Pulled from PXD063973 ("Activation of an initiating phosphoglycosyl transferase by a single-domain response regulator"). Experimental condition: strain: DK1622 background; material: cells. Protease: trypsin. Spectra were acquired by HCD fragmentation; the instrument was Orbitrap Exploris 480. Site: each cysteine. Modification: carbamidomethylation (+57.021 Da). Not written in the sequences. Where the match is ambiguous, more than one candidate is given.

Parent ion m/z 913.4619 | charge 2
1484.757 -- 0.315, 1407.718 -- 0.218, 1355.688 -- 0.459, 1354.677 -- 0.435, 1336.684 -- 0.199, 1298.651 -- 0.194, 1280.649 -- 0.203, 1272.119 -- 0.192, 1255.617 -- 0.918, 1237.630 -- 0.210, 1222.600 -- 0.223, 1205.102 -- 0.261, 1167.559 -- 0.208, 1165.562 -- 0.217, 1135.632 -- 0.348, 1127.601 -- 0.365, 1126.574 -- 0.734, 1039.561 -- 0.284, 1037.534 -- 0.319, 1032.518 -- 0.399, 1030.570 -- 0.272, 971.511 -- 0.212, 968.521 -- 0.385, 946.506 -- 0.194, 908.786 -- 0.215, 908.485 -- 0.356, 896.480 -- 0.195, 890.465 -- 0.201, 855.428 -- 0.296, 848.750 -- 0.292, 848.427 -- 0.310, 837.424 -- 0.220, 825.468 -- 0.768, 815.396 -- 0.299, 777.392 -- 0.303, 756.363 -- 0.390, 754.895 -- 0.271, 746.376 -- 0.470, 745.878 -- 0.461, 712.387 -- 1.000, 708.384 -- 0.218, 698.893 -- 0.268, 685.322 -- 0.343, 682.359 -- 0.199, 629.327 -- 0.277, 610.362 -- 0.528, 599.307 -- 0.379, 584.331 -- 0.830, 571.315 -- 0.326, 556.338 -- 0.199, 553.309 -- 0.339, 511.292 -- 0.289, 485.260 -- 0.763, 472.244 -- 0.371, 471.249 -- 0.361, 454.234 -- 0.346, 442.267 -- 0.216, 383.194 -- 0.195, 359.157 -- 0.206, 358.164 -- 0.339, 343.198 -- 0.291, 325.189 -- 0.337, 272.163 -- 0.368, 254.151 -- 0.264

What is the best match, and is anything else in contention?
{"LGTAEVESALVAHETVAE": 0.99}

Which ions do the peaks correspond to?
685.322 -> y6+ | 756.363 -> y7+ | 855.428 -> y8+ | 968.521 -> y9+ | 1039.561 -> y10+ | 1126.574 -> y11+ | 1255.617 -> y12+ | 1354.677 -> y13+ | 272.163 -> b3+ | 343.198 -> b4+ | 472.244 -> b5+ | 571.315 -> b6+ | 971.511 -> b10+ | 1407.718 -> b14+ | 754.895 -> b15++ | 837.424 -> y8-H2O+ | 1237.630 -> y12-H2O+ | 1336.684 -> y13-H2O+ | 254.151 -> b3-H2O+ | 325.189 -> b4-H2O+ | 454.234 -> b5-H2O+ | 553.309 -> b6-H2O+ | 682.359 -> b7-H2O+ | 745.878 -> b15-H2O++ | 358.164 -> int. EVE | 359.157 -> int. GTAE | 746.376 -> b15-H2O++ iso1 | 1355.688 -> y13+ iso1